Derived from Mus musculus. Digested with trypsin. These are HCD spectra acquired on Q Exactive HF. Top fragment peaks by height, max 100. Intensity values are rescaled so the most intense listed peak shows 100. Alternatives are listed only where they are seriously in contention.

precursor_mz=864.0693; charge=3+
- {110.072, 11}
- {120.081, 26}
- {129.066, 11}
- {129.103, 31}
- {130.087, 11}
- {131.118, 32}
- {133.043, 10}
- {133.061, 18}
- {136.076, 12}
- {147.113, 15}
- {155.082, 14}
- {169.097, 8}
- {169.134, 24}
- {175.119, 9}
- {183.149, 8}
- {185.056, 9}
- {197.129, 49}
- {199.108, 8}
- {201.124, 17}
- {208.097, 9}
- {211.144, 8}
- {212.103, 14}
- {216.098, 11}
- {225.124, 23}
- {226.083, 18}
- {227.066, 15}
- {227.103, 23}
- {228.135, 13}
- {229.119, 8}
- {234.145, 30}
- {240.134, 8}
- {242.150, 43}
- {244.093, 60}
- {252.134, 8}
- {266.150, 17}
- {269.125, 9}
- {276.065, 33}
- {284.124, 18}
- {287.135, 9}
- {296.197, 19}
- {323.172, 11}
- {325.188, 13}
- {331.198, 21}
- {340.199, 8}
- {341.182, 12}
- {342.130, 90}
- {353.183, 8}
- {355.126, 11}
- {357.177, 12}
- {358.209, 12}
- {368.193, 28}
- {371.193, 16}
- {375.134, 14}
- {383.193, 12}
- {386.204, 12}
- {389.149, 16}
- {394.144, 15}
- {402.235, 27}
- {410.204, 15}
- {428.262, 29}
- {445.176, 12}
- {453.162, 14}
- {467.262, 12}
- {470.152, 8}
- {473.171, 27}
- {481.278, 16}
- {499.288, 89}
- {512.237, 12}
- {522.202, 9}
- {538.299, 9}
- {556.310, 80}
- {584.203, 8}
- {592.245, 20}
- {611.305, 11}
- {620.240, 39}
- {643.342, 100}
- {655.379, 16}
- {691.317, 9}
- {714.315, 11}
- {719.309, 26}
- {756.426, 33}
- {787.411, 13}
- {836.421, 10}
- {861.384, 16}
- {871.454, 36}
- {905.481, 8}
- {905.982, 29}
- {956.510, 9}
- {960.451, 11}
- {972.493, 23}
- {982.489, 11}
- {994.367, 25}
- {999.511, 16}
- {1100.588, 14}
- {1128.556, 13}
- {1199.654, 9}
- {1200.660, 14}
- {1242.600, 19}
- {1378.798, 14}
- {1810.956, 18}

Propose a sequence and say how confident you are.
IQPEDMFVC(cam)DINEQDISGPPASK
ID confidence: probable

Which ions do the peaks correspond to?
120.081 imm F, 129.103 y1-H2O, 130.087 y1-NH3, 133.043 imm C(cam), 147.113 y1, 225.124 b2-NH3, 234.145 y2, 242.150 b2, 252.134 GPP internal, 266.150 PPA internal, 323.172 GPPA internal, 342.130 PED internal, 353.183 PPAS internal, 357.177 INE internal, 375.134 VC(cam)D internal, 389.149 C(cam)DI internal, 394.144 DMF internal, 402.235 y4, 473.171 PEDM internal, 481.278 y5-H2O, 499.288 y5, 522.202 FVC(cam)D internal, 538.299 y6-H2O, 556.310 y6, 620.240 PEDMF internal, 643.342 y7, 714.315 b6, 719.309 PEDMFV internal, 756.426 y8, 861.384 b7, 871.454 y9, 960.451 b8, 982.489 y10-NH3, 999.511 y10, 1128.556 y11, 1242.600 y12
Likely co-fragmented peptide: GTAGVVPVVPGEVEVVKGQPFDVGPR [z=3] - 175.119 y1, 287.135 b4, 386.204 b5, 428.262 y4, 787.411 y7, 972.493 y9, 1100.588 y10, 1199.654 y11